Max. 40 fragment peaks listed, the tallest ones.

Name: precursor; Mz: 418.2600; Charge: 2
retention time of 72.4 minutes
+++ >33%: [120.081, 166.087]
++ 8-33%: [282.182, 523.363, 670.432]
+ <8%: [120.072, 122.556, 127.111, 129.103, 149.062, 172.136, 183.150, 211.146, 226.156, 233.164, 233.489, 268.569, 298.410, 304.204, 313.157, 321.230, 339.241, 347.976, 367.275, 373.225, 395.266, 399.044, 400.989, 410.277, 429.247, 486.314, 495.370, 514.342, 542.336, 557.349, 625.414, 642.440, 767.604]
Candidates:
* KPLALFF, 0.95
PTMs: none; Molecular formula: C44H66N8O8; Monoisotopic mass: 834.5004 Da; Precursor mass error: +6.1 ppm; Explained intensity: 85%; Bonds covered: 5 of 6; Cleavage: one end was not made by the enzyme; Order taken from the database: K1-P2
Peak annotations: 120.081: F immonium; 166.087: y(1); 183.150: internal PL-CO; 211.146: internal PL; 226.156: b(2); 282.182: internal PLA; 313.157: y(2); 321.230: b(3)-H2O; 339.241: b(3); 395.266: internal PLAL; 410.277: b(4); 495.370: a(5); 523.363: b(5); 542.336: internal PLALF; 642.440: a(6); 670.432: b(6)

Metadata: Species of origin: Saccharomyces cerevisiae. Sample details: material: mitochondria; genotype: fmp40 deletion; method: Orbitrap Exploris 480, DDA positive mode. Protein cleavage by trypsin. Tandem mass spectra were obtained by HCD.